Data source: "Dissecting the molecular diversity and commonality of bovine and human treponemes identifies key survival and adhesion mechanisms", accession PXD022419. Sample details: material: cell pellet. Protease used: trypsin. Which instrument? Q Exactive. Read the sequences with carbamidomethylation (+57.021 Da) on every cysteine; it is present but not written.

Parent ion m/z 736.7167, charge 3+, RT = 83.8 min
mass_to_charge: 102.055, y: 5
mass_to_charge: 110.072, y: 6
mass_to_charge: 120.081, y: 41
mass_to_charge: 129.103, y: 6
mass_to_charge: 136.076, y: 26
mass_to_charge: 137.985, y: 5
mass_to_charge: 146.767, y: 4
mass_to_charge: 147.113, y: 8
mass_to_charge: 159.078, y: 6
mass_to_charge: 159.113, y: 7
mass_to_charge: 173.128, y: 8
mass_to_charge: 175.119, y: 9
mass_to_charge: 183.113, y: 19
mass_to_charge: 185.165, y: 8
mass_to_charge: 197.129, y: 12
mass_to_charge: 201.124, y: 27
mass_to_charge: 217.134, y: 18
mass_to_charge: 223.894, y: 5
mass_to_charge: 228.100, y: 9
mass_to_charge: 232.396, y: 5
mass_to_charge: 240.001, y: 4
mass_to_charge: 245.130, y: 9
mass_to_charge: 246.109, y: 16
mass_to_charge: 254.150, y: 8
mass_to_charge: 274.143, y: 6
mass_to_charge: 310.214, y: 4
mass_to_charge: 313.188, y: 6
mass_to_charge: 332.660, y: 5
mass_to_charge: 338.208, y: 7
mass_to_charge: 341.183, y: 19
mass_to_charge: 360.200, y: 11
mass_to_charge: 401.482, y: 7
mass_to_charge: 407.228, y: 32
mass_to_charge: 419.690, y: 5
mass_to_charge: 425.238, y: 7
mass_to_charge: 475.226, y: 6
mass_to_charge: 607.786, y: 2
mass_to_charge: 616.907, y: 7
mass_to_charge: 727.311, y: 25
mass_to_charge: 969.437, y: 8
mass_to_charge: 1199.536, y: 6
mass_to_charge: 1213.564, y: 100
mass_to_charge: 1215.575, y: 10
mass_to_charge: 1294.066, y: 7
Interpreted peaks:
y1 +R	175.119
y3 +AN	360.200
y4 +D	475.226
y6 +HD	727.311
y8 +LE	969.437
y10 +PF	1213.564
b3 +[Gln->pyro-Glu]-QII	338.208
b4 +S	425.238
b4-18	407.228
a2	197.129
a3	310.214
int(SA)	159.078
int(IS-28)	173.128
int(IS-18)	183.113
int(IS)	201.124
int(PF-28)	217.134
int(SAS-18)	228.100
int(PF)	245.130
int(SAS)	246.109
E immonium	102.055
H immonium	110.072
F immonium	120.081
Sequence: [Gln->pyro-Glu]-QIISVSASLIPFLEHDDANR - 90%
Modified residues: cyclisation to pyroglutamate on the N-terminus; Monoisotopic mass: 2207.1222 Da; Precursor error: +2.7 ppm; Matched intensity: 70%; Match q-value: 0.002; Measured neutral mass: 2207.128 Da